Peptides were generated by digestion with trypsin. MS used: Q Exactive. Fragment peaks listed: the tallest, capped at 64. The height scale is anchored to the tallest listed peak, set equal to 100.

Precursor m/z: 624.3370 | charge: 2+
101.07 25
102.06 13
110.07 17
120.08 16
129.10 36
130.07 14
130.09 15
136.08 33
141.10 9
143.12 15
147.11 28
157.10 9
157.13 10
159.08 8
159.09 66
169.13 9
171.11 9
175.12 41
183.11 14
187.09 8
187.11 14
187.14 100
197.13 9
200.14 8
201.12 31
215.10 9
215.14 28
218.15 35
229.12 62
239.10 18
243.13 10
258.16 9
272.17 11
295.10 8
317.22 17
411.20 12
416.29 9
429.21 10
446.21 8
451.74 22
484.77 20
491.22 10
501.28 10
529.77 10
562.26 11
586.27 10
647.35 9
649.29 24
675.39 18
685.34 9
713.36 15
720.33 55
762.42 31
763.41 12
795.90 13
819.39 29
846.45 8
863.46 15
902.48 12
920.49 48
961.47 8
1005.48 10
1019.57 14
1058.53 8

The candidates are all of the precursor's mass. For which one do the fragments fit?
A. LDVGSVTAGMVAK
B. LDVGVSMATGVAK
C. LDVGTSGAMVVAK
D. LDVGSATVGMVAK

Choice C (LDVGTSGAMVVAK). The number of matched b and y ions is 7 for A, 7 for B, 10 for C and 7 for D.

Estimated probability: 0.99
Interpreted peaks:
b_2	229.12
y_10	920.49
y_1-H2O	129.10
y_2	218.15
y_8	762.42
a_2	201.12
y_1	147.11
y_10-H2O^2	451.74
y_7	675.39
y_3	317.22
y_9	863.46
y_1-NH3	130.09
y_11	1019.57
y_10-H2O	902.48
y_11-H2O^2	501.28
y_4	416.29
y_9-NH3	846.45
y_2-H2O	200.14